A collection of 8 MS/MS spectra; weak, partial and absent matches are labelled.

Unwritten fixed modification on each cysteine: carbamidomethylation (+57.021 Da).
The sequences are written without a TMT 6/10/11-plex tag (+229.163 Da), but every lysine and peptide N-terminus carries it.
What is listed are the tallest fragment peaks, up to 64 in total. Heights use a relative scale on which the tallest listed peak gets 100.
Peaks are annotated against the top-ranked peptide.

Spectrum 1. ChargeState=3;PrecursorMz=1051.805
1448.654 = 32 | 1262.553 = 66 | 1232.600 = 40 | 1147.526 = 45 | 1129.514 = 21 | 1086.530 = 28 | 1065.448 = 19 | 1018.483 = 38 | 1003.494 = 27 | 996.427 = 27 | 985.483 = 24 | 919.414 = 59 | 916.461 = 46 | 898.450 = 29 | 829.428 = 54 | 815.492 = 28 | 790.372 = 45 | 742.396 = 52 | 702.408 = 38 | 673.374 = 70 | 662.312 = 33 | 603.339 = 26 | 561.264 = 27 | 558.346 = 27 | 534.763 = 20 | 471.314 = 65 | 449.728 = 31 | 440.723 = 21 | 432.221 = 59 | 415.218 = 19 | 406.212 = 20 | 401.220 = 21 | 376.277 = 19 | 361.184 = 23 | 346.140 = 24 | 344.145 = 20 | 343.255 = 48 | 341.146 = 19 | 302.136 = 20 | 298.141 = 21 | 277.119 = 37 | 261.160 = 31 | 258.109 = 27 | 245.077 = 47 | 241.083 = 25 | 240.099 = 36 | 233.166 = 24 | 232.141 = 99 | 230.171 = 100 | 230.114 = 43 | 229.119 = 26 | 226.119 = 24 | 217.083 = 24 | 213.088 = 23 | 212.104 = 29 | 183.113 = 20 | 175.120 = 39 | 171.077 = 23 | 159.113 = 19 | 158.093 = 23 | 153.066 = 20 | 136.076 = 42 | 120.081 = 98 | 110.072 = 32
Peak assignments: 175.120 y1 +R | 232.141 y2 +G | 361.184 y3 +E | 432.221 y4 +A | 561.264 y5 +E | 662.312 y6 +T | 790.372 y7 +Q | 919.414 y8 +E | 1018.483 y9 +V | 1147.526 y10 +E | 1262.553 y11 +D | 1448.654 y13 +SV | 343.255 b1 +L | 471.314 b2 +Q | 558.346 b3 +S | 673.374 b4 +D | 158.093 y1-NH3 | 1129.514 y10-H2O | 742.396 b5-H3PO4 | 829.428 b6-H3PO4 | 916.461 b7-H3PO4 | 996.427 b7-H2O | 1003.494 b8-H3PO4 | 1232.600 b10-H3PO4 | 212.104 int. TQ-H2O | 217.083 int. ES | 229.119 int. EV | 230.114 int. TQ | 240.099 int. EQ-H2O | 245.077 int. DE | 258.109 int. EQ | 277.119 int. FE | 302.136 int. SVD | 344.145 int. VDE | 120.081 Imm-F | 230.171 whole tag
Candidates:
1. LQSDS[Phospho]SSSTQVFESVDEVEQTEAEGR, probability 80%
2. LQSDSS[Phospho]SSTQVFESVDEVEQTEAEGR, probability 15%
From protein: Small G protein signaling modulator 1 (Sgsm1, Q8BPQ7)
Protein positions: 665-690
Organism: Mus musculus

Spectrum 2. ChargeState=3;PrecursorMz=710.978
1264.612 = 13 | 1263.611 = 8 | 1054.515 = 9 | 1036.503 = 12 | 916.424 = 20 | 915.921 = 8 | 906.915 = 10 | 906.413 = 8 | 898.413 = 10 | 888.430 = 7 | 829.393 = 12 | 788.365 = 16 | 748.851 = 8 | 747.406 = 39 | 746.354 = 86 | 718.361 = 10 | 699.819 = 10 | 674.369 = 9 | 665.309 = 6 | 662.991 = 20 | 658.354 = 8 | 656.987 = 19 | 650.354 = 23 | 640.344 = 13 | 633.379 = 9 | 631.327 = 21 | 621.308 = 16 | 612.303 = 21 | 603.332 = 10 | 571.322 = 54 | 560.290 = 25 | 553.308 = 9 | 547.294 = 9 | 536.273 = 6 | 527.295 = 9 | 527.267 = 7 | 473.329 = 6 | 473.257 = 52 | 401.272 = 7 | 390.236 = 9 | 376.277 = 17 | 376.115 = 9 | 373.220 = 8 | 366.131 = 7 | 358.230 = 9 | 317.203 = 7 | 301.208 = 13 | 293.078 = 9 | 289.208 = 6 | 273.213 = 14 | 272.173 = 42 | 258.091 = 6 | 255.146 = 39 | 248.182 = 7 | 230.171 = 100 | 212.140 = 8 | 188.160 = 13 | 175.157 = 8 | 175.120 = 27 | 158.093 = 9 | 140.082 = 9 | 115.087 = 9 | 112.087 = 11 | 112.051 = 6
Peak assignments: 175.120 y1 +R | 272.173 y2 +P | 373.220 y3 +T | 571.322 y5 +PT | 658.354 y6 +S | 536.273 y9++ +PCR | 301.208 b1 +A | 358.230 b2 +G | 473.257 b3 +D | 560.290 b4 +S | 631.327 b5 +A | 746.354 b6 +D | 158.093 y1-NH3 | 255.146 y2-NH3 | 553.308 y5-H2O | 640.344 y6-H2O | 1054.515 y9-NH3 | 527.267 y9-H2O++ | 829.393 b7-CH4SO | 273.213 a1 | 603.332 a5 | 718.361 a6 | 258.091 int. PC | 112.087 Imm-R-NH3 | 230.171 whole tag
Candidates:
1. AGDSADM[Oxidation]S[Phospho]PCRSPTTPR, probability 80%
2. AGDSADM[Oxidation]SPCRS[Phospho]PTTPR, probability 20%
From protein: Ras-specific guanine nucleotide-releasing factor 2 (Rasgrf2, P70392)
Protein positions: 794-810
Organism: Mus musculus

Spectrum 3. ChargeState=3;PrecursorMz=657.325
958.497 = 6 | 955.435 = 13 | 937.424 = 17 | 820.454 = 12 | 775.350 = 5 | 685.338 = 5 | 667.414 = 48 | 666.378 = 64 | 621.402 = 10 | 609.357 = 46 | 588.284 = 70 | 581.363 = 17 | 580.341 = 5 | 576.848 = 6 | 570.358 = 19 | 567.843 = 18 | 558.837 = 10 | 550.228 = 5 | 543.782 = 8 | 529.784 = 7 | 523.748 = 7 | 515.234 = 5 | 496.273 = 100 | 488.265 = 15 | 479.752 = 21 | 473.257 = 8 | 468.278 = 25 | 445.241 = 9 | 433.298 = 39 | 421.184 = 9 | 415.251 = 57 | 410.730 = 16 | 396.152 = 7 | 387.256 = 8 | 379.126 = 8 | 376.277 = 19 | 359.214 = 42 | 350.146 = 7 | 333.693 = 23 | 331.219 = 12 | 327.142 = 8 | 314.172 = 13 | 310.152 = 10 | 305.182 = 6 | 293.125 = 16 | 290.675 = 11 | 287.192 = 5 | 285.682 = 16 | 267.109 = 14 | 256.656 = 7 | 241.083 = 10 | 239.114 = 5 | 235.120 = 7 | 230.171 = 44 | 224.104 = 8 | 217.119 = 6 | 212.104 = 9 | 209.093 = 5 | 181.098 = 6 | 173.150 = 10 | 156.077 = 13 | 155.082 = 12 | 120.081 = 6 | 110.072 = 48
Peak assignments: 376.277 y1 +K | 433.298 y2 +G | 570.358 y3 +H | 285.682 y3++ | 667.414 y4 +P | 473.257 b2 +NE | 588.284 b3 +D | 685.338 b4 +P | 955.435 b7-H3PO4 | 110.072 Imm-H | 230.171 whole tag
Candidates:
1. NEDPSS[Phospho]NHLPHGK, probability 55%
2. NEDPS[Phospho]SNHLPHGK, probability 40%
From protein: Protein GOLM2 (Golm2, Q6P2L7)
Protein positions: 227-239
Organism: Mus musculus

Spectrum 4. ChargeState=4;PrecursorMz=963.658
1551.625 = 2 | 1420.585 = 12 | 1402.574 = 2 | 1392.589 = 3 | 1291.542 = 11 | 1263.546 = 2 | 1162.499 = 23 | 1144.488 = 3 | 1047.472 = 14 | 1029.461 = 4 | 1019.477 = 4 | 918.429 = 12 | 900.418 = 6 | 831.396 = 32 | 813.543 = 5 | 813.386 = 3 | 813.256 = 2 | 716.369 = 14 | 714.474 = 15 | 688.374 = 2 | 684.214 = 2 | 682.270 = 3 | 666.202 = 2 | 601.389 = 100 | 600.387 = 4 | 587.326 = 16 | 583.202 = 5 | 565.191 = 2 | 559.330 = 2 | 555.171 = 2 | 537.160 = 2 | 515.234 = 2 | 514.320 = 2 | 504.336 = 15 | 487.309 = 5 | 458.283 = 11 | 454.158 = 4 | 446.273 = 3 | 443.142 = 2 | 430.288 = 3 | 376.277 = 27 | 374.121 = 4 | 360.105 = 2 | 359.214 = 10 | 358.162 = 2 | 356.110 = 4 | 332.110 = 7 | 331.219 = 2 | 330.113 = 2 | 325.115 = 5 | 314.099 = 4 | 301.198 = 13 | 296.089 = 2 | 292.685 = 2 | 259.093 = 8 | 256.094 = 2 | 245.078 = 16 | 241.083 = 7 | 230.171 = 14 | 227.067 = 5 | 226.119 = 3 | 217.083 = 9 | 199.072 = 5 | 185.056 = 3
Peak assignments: 376.277 y1 +K | 504.336 y2 +Q | 601.389 y3 +P | 301.198 y3++ | 714.474 y4 +I | 813.543 y5 +V | 359.214 b1 +E | 458.283 b2 +V | 587.326 b3 +E | 716.369 b4 +E | 831.396 b5 +D | 918.429 b6 +S | 1047.472 b7 +E | 1162.499 b8 +D | 1291.542 b9 +E | 1420.585 b10 +E | 1551.625 b11 +M | 487.309 y2-NH3 | 292.685 y3-NH3++ | 813.386 b5-H2O | 900.418 b6-H2O | 1029.461 b7-H2O | 1144.488 b8-H2O | 1402.574 b10-H2O | 331.219 a1 | 430.288 a2 | 559.330 a3 | 688.374 a4 | 1019.477 a7 | 1263.546 a9 | 1392.589 a10 | 199.072 int. SE-H2O | 217.083 int. SE | 226.119 int. PQ | 227.067 int. ED-H2O | 241.083 int. EE-H2O | 245.078 int. ED | 259.093 int. EE | 314.099 int. EDS-H2O | 332.110 int. EDS | 356.110 int. EED-H2O | 358.162 int. VEE | 360.105 int. DED | 374.121 int. EED | 230.171 whole tag
Candidates:
1. EVEEDSEDEEMS[Phospho]EDEDDSSGEEEVVIPQK, probability 35%
2. EVEEDSEDEEMSEDEDDS[Phospho]SGEEEVVIPQK, probability 30%
3. EVEEDSEDEEMSEDEDDSS[Phospho]GEEEVVIPQK, probability 30%
From protein: Nucleolin (Ncl, P09405)
Protein positions: 23-51
Organism: Mus musculus

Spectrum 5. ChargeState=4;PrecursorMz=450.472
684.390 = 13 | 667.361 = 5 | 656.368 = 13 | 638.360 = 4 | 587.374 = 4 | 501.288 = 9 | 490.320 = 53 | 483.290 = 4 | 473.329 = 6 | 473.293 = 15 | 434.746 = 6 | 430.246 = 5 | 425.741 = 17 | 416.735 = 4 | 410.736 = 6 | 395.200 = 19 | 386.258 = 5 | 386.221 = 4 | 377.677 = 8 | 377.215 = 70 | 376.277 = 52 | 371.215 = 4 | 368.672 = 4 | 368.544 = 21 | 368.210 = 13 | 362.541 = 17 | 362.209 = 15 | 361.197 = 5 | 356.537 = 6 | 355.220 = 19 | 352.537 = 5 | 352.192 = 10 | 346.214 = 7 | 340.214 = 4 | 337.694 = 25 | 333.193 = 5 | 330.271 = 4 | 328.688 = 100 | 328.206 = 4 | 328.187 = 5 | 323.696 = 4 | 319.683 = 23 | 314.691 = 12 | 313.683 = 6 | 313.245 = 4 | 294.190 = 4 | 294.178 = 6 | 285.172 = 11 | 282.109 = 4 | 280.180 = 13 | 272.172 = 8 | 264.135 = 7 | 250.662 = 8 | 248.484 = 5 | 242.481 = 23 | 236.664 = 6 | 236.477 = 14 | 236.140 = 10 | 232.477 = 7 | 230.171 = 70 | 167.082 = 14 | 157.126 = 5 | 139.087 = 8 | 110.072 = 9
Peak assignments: 376.277 y1 +K | 490.320 y2 +N | 587.374 y3 +P | 294.190 y3++ | 250.662 b2++ +RN | 294.178 b3++ +S | 377.677 b4++ +S[Phospho] | 473.293 y2-NH3 | 483.290 b2-NH3 | 285.172 b3-H2O++ | 656.368 b4-H3PO4 | 328.688 b4-H3PO4++ | 368.672 b4-H2O++ | 377.215 b5-H3PO4++ | 425.741 b6-H3PO4++ | 230.171 whole tag
Candidates:
1. RNSS[Phospho]PPPS[Phospho]PNK, probability 55%
2. RNS[Phospho]S[Phospho]PPPSPNK, probability 25%
3. RNS[Phospho]SPPPS[Phospho]PNK, probability 10%
4. RNS[Phospho]SPPS[Phospho]PPNK, probability 5%
From protein: Plasma membrane calcium-transporting ATPase 1 (Atp2b1, G5E829)
Protein positions: 1175-1185
Organism: Mus musculus

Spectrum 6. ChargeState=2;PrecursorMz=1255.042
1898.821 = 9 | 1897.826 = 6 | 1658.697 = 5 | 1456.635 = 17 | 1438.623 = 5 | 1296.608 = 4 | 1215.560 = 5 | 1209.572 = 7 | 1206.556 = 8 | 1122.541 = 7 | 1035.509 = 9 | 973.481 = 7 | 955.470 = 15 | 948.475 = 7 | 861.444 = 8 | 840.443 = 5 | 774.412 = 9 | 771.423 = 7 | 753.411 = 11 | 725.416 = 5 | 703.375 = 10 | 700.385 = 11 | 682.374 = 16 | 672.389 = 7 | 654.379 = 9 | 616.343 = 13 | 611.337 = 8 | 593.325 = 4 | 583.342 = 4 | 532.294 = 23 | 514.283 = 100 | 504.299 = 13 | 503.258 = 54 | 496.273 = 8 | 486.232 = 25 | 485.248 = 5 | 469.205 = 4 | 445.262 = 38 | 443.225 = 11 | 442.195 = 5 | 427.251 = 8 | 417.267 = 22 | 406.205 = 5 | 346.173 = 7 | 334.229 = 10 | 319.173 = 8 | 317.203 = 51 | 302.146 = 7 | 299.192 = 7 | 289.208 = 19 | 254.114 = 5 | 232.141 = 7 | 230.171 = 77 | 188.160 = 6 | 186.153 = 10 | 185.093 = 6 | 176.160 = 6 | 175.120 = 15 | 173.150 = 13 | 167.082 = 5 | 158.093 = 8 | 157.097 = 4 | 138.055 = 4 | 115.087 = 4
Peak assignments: 175.120 y1 +R | 232.141 y2 +G | 319.173 y3 +S | 406.205 y4 +S | 503.258 y5 +P | 616.343 y6 +L | 703.375 y7 +S | 774.412 y8 +A | 861.444 y9 +S | 948.475 y10 +S | 1035.509 y11 +S | 1122.541 y12 +S | 1209.572 y13 +S | 1296.608 y14 +S | 1456.635 y15 +C | 317.203 b1 +S | 445.262 b2 +Q | 532.294 b3 +S | 700.385 b5 +PA | 771.423 b6 +A | 158.093 y1-NH3 | 302.146 y3-NH3 | 485.248 y5-H2O | 486.232 y5-NH3 | 1438.623 y15-H2O | 427.251 b2-H2O | 514.283 b3-H2O | 611.337 b4-H2O | 682.374 b5-H2O | 753.411 b6-H2O | 840.443 b7-H3PO4 | 955.470 b8-H3PO4 | 289.208 a1 | 417.267 a2 | 504.299 a3 | 672.389 a5 | 157.097 int. SP-CO | 167.082 int. SP-H2O | 185.093 int. SP | 230.171 whole tag
Candidates:
1. SQSPAAS[Phospho]DCSSSSSSASLPSSGR, probability 65%
2. SQS[Phospho]PAASDCSSSSSSASLPSSGR, probability 30%
From protein: BAG family molecular chaperone regulator 3 (Bag3, Q9JLV1)
Protein positions: 177-199
Organism: Mus musculus

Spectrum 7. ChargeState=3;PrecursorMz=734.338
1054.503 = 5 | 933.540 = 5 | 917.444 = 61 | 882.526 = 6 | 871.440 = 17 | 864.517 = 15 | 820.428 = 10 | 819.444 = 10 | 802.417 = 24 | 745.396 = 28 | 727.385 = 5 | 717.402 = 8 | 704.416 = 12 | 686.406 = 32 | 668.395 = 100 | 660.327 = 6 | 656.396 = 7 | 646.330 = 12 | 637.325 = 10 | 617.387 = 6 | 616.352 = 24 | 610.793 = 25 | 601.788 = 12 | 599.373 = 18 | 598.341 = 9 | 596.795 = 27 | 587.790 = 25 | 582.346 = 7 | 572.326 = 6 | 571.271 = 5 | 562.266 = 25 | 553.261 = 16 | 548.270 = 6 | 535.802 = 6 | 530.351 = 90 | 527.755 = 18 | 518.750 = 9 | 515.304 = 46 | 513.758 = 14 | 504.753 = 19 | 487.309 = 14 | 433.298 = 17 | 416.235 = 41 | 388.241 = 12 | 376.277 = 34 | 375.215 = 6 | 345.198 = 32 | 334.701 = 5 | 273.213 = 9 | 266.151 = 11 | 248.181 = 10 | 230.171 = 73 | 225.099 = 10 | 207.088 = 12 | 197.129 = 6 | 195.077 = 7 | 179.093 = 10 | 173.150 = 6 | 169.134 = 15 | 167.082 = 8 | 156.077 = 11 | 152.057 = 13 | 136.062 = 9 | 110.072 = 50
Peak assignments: -
Candidates: unassigned

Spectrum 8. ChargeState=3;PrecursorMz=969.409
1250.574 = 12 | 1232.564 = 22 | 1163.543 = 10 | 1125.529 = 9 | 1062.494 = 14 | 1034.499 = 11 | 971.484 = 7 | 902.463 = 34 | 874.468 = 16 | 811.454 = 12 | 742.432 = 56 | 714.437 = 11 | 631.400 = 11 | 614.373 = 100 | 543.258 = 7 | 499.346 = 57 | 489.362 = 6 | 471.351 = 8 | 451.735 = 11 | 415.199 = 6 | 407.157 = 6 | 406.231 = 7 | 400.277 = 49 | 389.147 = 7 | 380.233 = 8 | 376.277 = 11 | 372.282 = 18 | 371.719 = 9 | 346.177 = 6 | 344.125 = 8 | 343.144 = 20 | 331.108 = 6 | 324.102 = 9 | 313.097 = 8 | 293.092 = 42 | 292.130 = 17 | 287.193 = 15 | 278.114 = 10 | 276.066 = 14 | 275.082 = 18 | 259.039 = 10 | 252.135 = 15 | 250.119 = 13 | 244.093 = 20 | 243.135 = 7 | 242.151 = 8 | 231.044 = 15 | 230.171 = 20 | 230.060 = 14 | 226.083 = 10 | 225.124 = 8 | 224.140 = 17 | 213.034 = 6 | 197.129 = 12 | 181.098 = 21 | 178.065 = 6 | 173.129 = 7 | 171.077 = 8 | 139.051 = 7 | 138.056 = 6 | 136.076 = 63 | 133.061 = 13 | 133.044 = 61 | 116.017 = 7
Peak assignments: 133.061 y1 +N | 293.092 y2 +C | 287.193 b1 +G | 400.277 b2 +I | 499.346 b3 +V | 614.373 b4 +D | 742.432 b5 +Q | 902.463 b6 +C | 1062.494 b7 +C | 1163.543 b8 +T | 1250.574 b9 +S | 275.082 y2-H2O | 276.066 y2-NH3 | 1232.564 b9-H2O | 372.282 a2 | 471.351 a3 | 714.437 a5 | 874.468 a6 | 1034.499 a7 | 225.124 int. LE-H2O | 242.151 int. QL | 243.135 int. LE | 244.093 int. DQ | 250.119 int. NY-CO | 278.114 int. NY | 292.130 int. YQ | 324.102 int. YC | 389.147 int. ENY-H2O | 407.157 int. ENY | 133.044 Imm-C(cam) | 136.076 Imm-Y | 230.171 whole tag
Candidates:
1. GIVDQCCTSICS[Phospho]LYQLENYCN, probability 75%
2. GIVDQCCTSICSLY[Phospho]QLENYCN, probability 5%
3. GIVDQCCTSICSLYQLENY[Phospho]CN, probability 5%
4. GIVDQCCTS[Phospho]ICSLYQLENYCN, probability 5%

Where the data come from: Sample: Mus musculus. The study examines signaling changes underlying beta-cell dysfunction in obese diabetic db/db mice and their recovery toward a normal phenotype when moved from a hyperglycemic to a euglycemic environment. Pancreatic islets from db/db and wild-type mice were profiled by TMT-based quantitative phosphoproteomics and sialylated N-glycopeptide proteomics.